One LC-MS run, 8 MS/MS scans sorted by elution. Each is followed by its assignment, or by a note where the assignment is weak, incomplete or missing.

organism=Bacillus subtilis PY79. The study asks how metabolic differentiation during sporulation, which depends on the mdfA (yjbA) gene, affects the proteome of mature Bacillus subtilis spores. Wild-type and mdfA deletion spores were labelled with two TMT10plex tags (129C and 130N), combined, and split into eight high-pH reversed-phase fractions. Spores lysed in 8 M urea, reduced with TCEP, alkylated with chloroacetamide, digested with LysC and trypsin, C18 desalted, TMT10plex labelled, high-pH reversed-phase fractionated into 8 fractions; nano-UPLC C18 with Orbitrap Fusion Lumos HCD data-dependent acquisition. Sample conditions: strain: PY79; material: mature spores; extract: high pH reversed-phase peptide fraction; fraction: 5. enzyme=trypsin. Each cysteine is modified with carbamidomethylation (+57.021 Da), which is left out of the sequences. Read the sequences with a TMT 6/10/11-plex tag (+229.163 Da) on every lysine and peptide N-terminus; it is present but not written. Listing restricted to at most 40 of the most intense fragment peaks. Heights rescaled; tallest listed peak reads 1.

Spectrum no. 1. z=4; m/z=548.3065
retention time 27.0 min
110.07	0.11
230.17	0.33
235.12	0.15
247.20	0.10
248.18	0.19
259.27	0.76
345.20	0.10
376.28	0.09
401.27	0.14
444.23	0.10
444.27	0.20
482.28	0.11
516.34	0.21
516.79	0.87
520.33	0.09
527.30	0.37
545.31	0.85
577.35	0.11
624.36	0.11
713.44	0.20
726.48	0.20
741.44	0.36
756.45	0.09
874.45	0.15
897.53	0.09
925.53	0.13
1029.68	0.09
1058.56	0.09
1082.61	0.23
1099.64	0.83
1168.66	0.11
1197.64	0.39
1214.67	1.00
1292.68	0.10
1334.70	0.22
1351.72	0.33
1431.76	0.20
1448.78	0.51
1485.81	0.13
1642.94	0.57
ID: DVTPVPHN(deam)GCRPPKR with an M+1 precursor [0.80]
Ions assigned: 110.07 [immonium H]; 230.17 [tag ion]; 235.12 [internal-PH]; 345.20 [b1]; 444.27 [b2]; 527.30 [b3-H2O]; 545.31 [b3]; 624.36 [b4-H2O]; 713.44 [a5]; 726.48 [y4]; 741.44 [b5]; 1082.61 [y7-NH3]; 1099.64 [y7]; 1197.64 [y8-NH3]; 1214.67 [y8]; 1334.70 [y9-NH3]; 1351.72 [y9]; 1431.76 [y10-NH3]; 1448.78 [y10]

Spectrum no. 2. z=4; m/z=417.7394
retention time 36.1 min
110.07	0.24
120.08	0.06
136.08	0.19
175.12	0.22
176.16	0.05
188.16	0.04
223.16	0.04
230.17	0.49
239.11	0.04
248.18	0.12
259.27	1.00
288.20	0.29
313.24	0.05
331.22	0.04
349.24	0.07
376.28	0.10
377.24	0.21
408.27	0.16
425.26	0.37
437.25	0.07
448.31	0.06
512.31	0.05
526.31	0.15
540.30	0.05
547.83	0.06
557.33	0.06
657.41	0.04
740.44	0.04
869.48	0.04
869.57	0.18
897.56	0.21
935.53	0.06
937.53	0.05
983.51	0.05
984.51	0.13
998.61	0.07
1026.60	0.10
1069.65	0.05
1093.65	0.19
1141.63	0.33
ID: FYKEDTHIR with an M+1 precursor [0.99]
Ions assigned: 110.07 [immonium H]; 120.08 [immonium F]; 136.08 [immonium Y]; 175.12 [y1]; 230.17 [tag ion]; 239.11 [internal-TH]; 288.20 [y2]; 349.24 [a1]; 377.24 [b1]; 425.26 [y3]; 512.31 [a2]; 526.31 [y4]; 540.30 [b2]; 869.57 [a3]; 897.56 [b3]; 998.61 [a4]; 1026.60 [b4]; 1141.63 [b5]

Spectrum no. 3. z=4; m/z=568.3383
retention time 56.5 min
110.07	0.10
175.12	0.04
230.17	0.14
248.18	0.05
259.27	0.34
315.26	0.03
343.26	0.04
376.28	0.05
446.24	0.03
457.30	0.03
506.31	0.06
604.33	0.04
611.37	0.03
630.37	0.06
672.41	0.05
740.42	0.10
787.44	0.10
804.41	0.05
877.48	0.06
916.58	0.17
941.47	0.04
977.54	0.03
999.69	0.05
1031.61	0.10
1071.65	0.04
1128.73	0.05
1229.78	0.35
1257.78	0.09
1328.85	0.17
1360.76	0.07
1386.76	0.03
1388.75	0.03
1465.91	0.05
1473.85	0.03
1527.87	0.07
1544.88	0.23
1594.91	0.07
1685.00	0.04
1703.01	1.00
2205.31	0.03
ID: LNM(ox)AEHVTEAAVIIRK with an M+1 precursor [0.90]
Ions assigned: 110.07 [immonium H]; 230.17 [tag ion]; 315.26 [a1]; 343.26 [b1]; 376.28 [y1]; 457.30 [b2]; 604.33 [b3]; 611.37 [b4-CH4SO]; 740.42 [b5-CH4SO]; 804.41 [b5]; 877.48 [b6-CH4SO]; 941.47 [b6]; 999.69 [y7]; 1128.73 [y8]; 1229.78 [y9]; 1328.85 [y10]; 1465.91 [y11]

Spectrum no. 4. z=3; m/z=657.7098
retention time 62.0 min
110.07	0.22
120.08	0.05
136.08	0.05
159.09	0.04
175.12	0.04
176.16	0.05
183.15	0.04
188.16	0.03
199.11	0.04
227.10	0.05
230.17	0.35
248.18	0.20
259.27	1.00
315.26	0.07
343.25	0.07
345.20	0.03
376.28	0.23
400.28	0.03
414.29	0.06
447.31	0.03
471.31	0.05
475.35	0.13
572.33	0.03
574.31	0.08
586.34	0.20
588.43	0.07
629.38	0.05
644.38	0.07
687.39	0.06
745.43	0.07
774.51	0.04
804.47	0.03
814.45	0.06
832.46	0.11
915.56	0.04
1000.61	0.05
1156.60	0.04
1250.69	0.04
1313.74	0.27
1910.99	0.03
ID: LATETSHPEWLVK with an M+2 precursor [0.99]
Ions assigned: 110.07 [immonium H]; 159.09 [immonium W]; 230.17 [tag ion]; 315.26 [a1]; 343.25 [b1]; 376.28 [y1]; 414.29 [b2]; 475.35 [y2]; 588.43 [y3]; 644.38 [b4]; 745.43 [b5]; 774.51 [y4]; 804.47 [a6]; 814.45 [b6-H2O]; 832.46 [b6]; 1000.61 [y6]

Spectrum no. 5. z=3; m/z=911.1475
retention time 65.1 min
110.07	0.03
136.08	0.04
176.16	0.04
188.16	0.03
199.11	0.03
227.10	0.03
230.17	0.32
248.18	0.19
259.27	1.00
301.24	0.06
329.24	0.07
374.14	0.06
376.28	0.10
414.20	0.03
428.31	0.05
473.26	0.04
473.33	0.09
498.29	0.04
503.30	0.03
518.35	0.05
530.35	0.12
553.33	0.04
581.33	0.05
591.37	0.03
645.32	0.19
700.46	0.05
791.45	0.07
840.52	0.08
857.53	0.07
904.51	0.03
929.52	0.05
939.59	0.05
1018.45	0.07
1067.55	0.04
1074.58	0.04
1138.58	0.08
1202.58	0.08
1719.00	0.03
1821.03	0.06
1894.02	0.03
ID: GGPGM(diox)PEMLAPTSQIVGM(ox)GLGPK [0.20]; else GGPGMPEM(diox)LAPTSQIVGM(ox)GLGPK [0.20]
The peaks do not settle the modification site.
Ions assigned for the first candidate: 230.17 [tag ion]; 376.28 [y1]; 473.33 [y2]; 498.29 [b4]; 530.35 [y3]; 700.46 [y5]; 840.52 [y7-CH4SO]; 904.51 [y7]; 939.59 [y8-CH4SO]; 1018.45 [b8]; 1202.58 [b10]

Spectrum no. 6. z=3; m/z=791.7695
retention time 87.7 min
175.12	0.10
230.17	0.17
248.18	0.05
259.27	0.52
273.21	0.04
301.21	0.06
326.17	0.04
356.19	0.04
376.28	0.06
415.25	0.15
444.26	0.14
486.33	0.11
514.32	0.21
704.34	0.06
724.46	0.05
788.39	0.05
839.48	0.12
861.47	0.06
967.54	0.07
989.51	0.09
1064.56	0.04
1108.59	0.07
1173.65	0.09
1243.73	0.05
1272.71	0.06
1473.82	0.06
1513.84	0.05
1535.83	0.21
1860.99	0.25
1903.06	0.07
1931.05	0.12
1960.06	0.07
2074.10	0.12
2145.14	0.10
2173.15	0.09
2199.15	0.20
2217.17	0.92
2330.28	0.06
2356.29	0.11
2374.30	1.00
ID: ANVPLDQIAVLSIGTGEAPTR plus a sodium ion in place of a proton (+21.982 Da), site not determined [0.90]
Ions assigned: 175.12 [y1]; 230.17 [tag ion]; 273.21 [a1]; 301.21 [b1]; 356.19 [y3-NH3]; 415.25 [b2]; 444.26 [y4]; 486.33 [a3]; 514.32 [b3]; 724.46 [b5]; 788.39 [y8]; 861.47 [b6]; 1173.65 [b9]; 1272.71 [b10]

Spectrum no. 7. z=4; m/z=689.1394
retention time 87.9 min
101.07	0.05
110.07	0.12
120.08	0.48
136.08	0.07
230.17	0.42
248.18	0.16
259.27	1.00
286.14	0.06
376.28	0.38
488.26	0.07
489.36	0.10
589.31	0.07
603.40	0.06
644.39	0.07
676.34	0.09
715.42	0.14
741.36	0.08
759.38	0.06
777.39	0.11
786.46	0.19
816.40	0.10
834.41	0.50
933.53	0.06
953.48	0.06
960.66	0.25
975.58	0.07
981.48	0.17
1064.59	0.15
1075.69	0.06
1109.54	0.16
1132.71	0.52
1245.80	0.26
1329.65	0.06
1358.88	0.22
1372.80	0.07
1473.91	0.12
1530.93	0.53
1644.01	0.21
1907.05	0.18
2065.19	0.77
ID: EETSTGFQLGDLIGDKLNK with an M+1 precursor [0.98]
Ions assigned: 101.07 [immonium Q]; 120.08 [immonium F]; 230.17 [tag ion]; 286.14 [internal-LGD]; 376.28 [y1]; 488.26 [b2]; 589.31 [b3]; 603.40 [y3]; 676.34 [b4]; 759.38 [b5-H2O]; 777.39 [b5]; 816.40 [b6-H2O]; 834.41 [b6]; 953.48 [a7]; 960.66 [y4]; 981.48 [b7]; 1075.69 [y5]; 1109.54 [b8]; 1132.71 [y6]; 1245.80 [y7]; 1358.88 [y8]; 1473.91 [y9]; 1530.93 [y10]; 1644.01 [y11]

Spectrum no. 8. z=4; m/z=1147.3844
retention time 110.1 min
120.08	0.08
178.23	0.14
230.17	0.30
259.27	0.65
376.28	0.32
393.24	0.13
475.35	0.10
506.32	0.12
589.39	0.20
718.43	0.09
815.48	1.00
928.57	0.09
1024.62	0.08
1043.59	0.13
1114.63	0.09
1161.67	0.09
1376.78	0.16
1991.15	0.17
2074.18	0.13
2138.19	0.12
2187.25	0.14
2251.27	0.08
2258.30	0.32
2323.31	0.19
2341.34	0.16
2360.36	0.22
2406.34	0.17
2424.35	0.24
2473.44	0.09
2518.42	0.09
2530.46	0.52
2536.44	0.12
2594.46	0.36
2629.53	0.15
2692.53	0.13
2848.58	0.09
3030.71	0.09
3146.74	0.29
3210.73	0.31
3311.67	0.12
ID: YLPATEKDKQEM(ox)LATIGVSSIDDLFADIPENVK with an M+3 precursor [0.99]
Ions assigned: 120.08 [immonium F]; 230.17 [tag ion]; 376.28 [y1]; 393.24 [b1]; 475.35 [y2]; 506.32 [b2]; 589.39 [y3]; 718.43 [y4]; 815.48 [y5]; 928.57 [y6]; 1043.59 [y7]; 1114.63 [y8]; 1376.78 [b8]; 1991.15 [b11]; 2074.18 [b12-CH4SO]; 2138.19 [b12]; 2251.27 [b13]; 2258.30 [b14-CH4SO]; 2406.34 [b15-NH3]; 2518.42 [b16-H2O]; 2536.44 [b16]; 2692.53 [b18]; 2848.58 [b20-H2O]; 3030.71 [b22-CH4SO]